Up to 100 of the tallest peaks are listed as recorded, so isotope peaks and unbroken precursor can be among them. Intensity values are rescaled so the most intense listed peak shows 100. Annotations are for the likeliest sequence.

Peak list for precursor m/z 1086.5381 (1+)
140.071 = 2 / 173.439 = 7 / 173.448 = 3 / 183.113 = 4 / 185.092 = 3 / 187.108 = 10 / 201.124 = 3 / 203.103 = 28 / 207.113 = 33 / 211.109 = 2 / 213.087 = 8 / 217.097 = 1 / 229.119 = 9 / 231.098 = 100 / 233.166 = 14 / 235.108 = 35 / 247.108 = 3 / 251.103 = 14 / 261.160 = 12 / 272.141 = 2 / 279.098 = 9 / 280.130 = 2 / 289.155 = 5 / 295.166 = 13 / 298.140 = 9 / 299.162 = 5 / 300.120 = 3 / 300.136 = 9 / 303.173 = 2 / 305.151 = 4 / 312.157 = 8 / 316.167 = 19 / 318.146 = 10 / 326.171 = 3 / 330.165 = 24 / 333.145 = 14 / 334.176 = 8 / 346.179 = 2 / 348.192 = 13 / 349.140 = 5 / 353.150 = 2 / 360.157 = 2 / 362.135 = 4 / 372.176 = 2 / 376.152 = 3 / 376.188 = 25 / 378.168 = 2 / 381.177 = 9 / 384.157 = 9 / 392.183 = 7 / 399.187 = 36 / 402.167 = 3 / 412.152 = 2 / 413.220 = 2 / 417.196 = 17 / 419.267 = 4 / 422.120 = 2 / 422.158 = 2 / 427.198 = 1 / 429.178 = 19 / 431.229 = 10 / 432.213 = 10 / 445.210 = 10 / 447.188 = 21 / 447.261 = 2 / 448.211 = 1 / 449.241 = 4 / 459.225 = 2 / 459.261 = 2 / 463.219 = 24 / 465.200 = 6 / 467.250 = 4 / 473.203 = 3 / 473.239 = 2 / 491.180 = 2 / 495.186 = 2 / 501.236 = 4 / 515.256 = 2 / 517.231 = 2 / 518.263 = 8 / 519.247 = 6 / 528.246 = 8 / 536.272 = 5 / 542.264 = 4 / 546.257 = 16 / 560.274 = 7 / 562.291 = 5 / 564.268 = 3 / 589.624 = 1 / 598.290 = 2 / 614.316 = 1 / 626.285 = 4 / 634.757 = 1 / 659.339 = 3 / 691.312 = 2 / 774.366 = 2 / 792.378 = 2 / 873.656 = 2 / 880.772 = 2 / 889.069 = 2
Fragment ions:
| m/z | ion |
|---|---|
| 203.103 | a(2) |
| 231.098 | b(2) |
| 295.166 | y(2) |
| 316.167 | int VSF-H2O |
| 330.165 | b(3) |
| 334.176 | int VSF |
| 348.192 | int SFL |
| 376.188 | int FLD |
| 392.183 | y(3)-H2O |
| 399.187 | b(4)-H2O |
| 417.196 | b(4) |
| 447.261 | int VSFL |
| 463.219 | int EVSF |
| 536.272 | a(5) |
| 546.257 | b(5)-H2O |
| 564.268 | b(5) |
| 659.339 | b(6)-H2O |
| 774.366 | b(7)-H2O |
| 792.378 | b(7) |
Candidate: TEVSFLDYI [very high]
Modified residues: none; Calculated mass: 1085.5281 Da; Mass error: +2.5 ppm; Share of listed intensity explained: 43%; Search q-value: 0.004; Source protein: Copine-8 (CPNE8, Q86YQ8); Location: 294-302; Organism: Homo sapiens; Precursor neutral mass: 1085.531 Da

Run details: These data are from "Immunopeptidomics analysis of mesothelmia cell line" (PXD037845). organism=Homo sapiens. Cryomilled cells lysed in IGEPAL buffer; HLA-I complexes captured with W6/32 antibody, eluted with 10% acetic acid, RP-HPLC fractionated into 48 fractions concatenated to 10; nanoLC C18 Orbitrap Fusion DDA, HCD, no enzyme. Digestion: none; peptides measured without protease treatment. The instrument used was Orbitrap Fusion.